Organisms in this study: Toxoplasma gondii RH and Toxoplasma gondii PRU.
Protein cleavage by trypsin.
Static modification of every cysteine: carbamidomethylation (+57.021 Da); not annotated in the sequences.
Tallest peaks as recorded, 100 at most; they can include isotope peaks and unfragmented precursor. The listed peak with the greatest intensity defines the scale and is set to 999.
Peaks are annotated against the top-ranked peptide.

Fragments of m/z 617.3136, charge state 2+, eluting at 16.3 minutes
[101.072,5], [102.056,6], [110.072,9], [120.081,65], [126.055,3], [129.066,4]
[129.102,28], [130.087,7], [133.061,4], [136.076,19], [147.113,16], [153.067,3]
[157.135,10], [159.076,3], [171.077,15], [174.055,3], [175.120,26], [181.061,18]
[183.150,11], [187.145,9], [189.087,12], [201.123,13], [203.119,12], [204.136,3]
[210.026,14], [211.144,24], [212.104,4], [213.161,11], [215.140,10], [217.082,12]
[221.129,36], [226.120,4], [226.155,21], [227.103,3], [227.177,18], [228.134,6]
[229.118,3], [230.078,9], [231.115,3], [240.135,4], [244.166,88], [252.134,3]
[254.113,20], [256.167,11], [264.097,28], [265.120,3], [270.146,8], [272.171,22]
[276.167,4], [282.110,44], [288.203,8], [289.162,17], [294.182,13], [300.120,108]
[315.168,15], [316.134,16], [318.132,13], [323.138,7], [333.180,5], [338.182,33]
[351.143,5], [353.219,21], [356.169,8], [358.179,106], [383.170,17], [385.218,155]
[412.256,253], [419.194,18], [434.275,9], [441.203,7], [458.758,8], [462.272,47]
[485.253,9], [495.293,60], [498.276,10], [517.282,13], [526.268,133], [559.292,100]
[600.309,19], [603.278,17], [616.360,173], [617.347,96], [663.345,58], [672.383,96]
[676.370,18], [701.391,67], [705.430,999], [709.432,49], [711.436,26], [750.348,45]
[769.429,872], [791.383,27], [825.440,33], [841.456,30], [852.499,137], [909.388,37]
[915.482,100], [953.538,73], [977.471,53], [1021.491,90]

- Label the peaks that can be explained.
  - y1, 147.11
- y2, 244.17
- y4, 412.26
- y5, 559.29
- y7, 769.43
- y7(2+), 385.22
- b2, 217.08
- b3, 318.13
- y1-H2O, 129.10
- y1-NH3, 130.09
- y2-H2O, 226.16
- y5-CH4SO, 495.29
- y7-CH4SO, 705.43
- y7-CH4SO(2+), 353.22
- y8-CH4SO, 852.50
- b3-H2O, 300.12
- a1, 102.06
- a2, 189.09
- M[+15.9949]PA internal, 316.13
- PLM[+15.9949] internal, 358.18
- PLM[+15.9949]PA internal, 526.27
- F immonium, 120.08

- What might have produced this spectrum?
  * ESTFPLM[+15.9949]PAPK, 0.99

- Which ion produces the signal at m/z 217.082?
  The peak at m/z 217.082 is the ion b2, which here means the first 2 residues (ES), charge 1+.

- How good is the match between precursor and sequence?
  Expected m/z 617.3128; deviation +1.2 ppm.

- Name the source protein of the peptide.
  AP2 domain transcription factor AP2IX-4 (BN1205_082810, B9QDW5, Toxoplasma gondii), residues 327 to 337.